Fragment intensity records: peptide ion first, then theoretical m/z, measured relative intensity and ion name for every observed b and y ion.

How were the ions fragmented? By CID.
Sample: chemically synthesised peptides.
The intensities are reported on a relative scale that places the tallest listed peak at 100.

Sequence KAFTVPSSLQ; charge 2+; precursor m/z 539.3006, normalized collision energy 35
147.076 1 "y1"
200.139 1 "b2"
260.160 3 "y2"
274.166 1 "b5 2+"
322.692 1 "b6 2+"
347.193 6 "y3"
347.208 6 "b3"
409.724 1 "b8 2+"
434.225 2 "y4"
448.255 8 "b4"
466.266 2 "b9 2+"
531.277 91 "y5"
547.324 100 "b5"
630.346 8 "y6"
644.377 3 "b6"
731.393 7 "y7"
731.409 7 "b7"
818.441 7 "b8"
878.462 1 "y8"
931.525 50 "b9"
949.499 1 "y9"

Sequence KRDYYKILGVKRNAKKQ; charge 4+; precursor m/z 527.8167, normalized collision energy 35
158.773 1 "y4 3+"
202.137 1 "y3 2+"
237.655 1 "y4 2+"
242.790 1 "b5 3+"
248.821 1 "y6 3+"
275.171 6 "y2"
282.150 1 "b4 2+"
285.203 2 "b2"
285.489 2 "b6 3+"
291.519 1 "y7 3+"
323.184 1 "b7 3+"
343.549 1 "y9 3+"
360.878 1 "b8 3+"
363.682 2 "b5 2+"
372.727 2 "y6 2+"
379.885 1 "b9 3+"
381.244 6 "y10 3+"
400.230 17 "b3"
403.266 2 "y3"
412.908 2 "b10 3+"
418.938 22 "y11 3+"
427.730 33 "b6 2+"
461.637 14 "y12 3+"
474.303 5 "y4"
484.272 57 "b7 2+"
486.309 4 "y8 2+"
507.640 11 "b12 3+"
514.820 78 "y9 2+"
515.991 32 "y13 3+"
540.814 19 "b8 2+"
545.654 2 "b13 3+"
569.324 4 "b9 2+"
569.334 4 "b14 3+"
570.346 32 "y14 3+"
571.362 91 "y10 2+"
588.346 2 "y5"
608.688 5 "y15 3+"
612.032 33 "b15 3+"
618.859 12 "b10 2+"
627.904 70 "y11 2+"
654.730 100 "b16 3+"
660.722 13 "y16 3+"
682.906 3 "b11 2+"
691.951 15 "y12 2+"
726.357 19 "b5"
744.448 2 "y6"
773.483 2 "y13 2+"
817.978 1 "b13 2+"
853.497 1 "b14 2+"
854.452 10 "b6"
872.542 1 "y7"
917.544 6 "b15 2+"
967.536 2 "b7"
981.592 1 "b16 2+"
1028.632 1 "y9"
1137.641 1 "b9"

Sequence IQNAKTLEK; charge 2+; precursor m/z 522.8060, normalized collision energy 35
147.113 1 "y1"
242.150 27 "b2"
245.647 1 "y4 2+"
276.155 4 "y2"
278.166 1 "b5 2+"
345.213 1 "y6 2+"
356.193 6 "b3"
385.232 1 "b7 2+"
389.239 3 "y3"
402.235 10 "y7 2+"
427.230 7 "b4"
449.753 5 "b8 2+"
466.264 18 "y8 2+"
490.287 18 "y4"
555.325 2 "b5"
618.382 15 "y5"
656.373 2 "b6"
689.419 15 "y6"
769.457 7 "b7"
803.462 100 "y7"
898.499 22 "b8"
931.521 2 "y8"

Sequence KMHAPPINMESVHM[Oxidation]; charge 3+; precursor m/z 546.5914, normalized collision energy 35
166.053 6 "y1"
199.104 1 "b3 2+"
245.110 2 "y4 2+"
260.143 3 "b2"
283.149 9 "b5 2+"
303.112 14 "y2"
331.676 29 "b6 2+"
375.151 15 "y6 2+"
388.218 79 "b7 2+"
397.202 12 "b3"
402.181 10 "y3"
432.173 24 "y7 2+"
445.239 77 "b8 2+"
468.239 38 "b4"
489.213 55 "y4"
510.760 76 "b9 2+"
537.241 39 "y9 2+"
565.292 6 "b5"
575.281 28 "b10 2+"
585.768 100 "y10 2+"
618.255 74 "y5"
621.286 24 "y11 2+"
662.344 4 "b6"
668.331 12 "b12 2+"
689.816 4 "y12 2+"
736.860 55 "b13 2+"
749.296 50 "y6"
775.428 39 "b7"
863.339 57 "y7"
889.471 12 "b8"
976.423 3 "y8"
1020.512 1 "b9"
1073.475 3 "y9"
1149.554 1 "b10"
1170.528 1 "y10"
1241.565 1 "y11"
1335.655 1 "b12"

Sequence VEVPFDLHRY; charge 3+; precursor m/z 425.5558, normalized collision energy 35
182.081 3 "y1"
229.118 31 "b2"
238.124 1 "y3 2+"
294.666 19 "y4 2+"
328.187 6 "b3"
338.182 2 "y2"
352.180 1 "y5 2+"
425.714 1 "y6 2+"
474.240 51 "y7 2+"
475.241 22 "y3"
523.775 100 "y8 2+"
547.293 5 "b9 2+"
572.308 1 "b5"
588.296 27 "y9 2+"
588.325 27 "y4"
687.335 2 "b6"
703.352 2 "y5"
850.421 1 "y6"
947.473 1 "y7"
1046.542 1 "y8"

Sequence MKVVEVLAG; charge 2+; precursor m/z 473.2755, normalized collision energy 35
147.076 8 "y2"
260.143 17 "b2"
260.160 17 "y3"
294.165 1 "b5 2+"
343.699 1 "b6 2+"
359.211 14 "b3"
359.229 14 "y4"
400.241 8 "b7 2+"
407.755 1 "y8 2+"
435.760 100 "b8 2+"
458.280 30 "b4"
488.271 18 "y5"
587.322 20 "b5"
587.340 20 "y6"
686.391 30 "b6"
686.408 30 "y7"
799.475 40 "b7"
814.503 1 "y8"
870.512 1 "b8"

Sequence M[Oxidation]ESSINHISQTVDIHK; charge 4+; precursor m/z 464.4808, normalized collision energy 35
147.113 2 "y1"
171.432 1 "y4 3+"
199.132 6 "y3 2+"
204.455 1 "y5 3+"
256.645 6 "y4 2+"
277.085 10 "b2"
280.824 1 "y7 3+"
284.172 3 "y2"
306.179 5 "y5 2+"
309.835 1 "y8 3+"
347.529 2 "y9 3+"
356.703 4 "y6 2+"
364.117 3 "b3"
393.216 7 "y10 3+"
397.256 11 "y3"
408.171 9 "b7 2+"
420.732 1 "y7 2+"
431.230 26 "y11 3+"
451.149 22 "b4"
468.925 4 "y12 3+"
497.935 14 "y13 3+"
508.229 4 "b9 2+"
512.283 100 "y4"
520.790 26 "y9 2+"
526.946 99 "y14 3+"
564.233 24 "b5"
570.270 20 "b15 3+"
572.259 13 "b10 2+"
589.320 6 "y10 2+"
611.351 15 "y5"
622.782 34 "b11 2+"
646.341 5 "y11 2+"
678.276 8 "b6"
702.883 3 "y12 2+"
712.399 8 "y6"
729.830 3 "b13 2+"
746.399 2 "y13 2+"
789.915 1 "y14 2+"
815.335 2 "b7"
840.457 1 "y7"
927.489 1 "y8"
928.419 1 "b8"
1015.451 1 "b9"
1040.573 1 "y9"
1143.510 1 "b10"

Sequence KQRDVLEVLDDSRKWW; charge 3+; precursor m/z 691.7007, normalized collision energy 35
205.097 4 "y1"
207.135 1 "b3 2+"
257.161 1 "b2"
260.139 1 "y3 2+"
264.648 1 "b4 2+"
314.182 2 "b5 2+"
338.190 1 "y4 2+"
370.724 8 "b6 2+"
381.706 22 "y5 2+"
391.176 10 "y2"
413.262 3 "b3"
435.246 19 "b7 2+"
439.219 22 "y6 2+"
484.780 48 "b8 2+"
496.733 8 "y7 2+"
519.271 6 "y3"
528.289 12 "b4"
541.322 23 "b9 2+"
553.275 19 "y8 2+"
598.835 24 "b10 2+"
602.809 20 "y9 2+"
627.357 7 "b5"
656.349 21 "b11 2+"
667.330 6 "y10 2+"
675.373 5 "y4"
699.865 1 "b12 2+"
740.441 10 "b6"
762.405 21 "y5"
773.407 6 "y12 2+"
777.915 11 "b13 2+"
830.920 5 "y13 2+"
841.963 100 "b14 2+"
869.484 28 "b7"
877.432 23 "y6"
908.971 4 "y14 2+"
935.003 21 "b15 2+"
968.552 15 "b8"
973.000 6 "y15 2+"
992.458 53 "y7"
1081.636 6 "b9"
1105.542 30 "y8"
1196.663 13 "b10"
1204.611 6 "y9"
1311.690 14 "b11"
1333.654 2 "y10"
1446.738 1 "y11"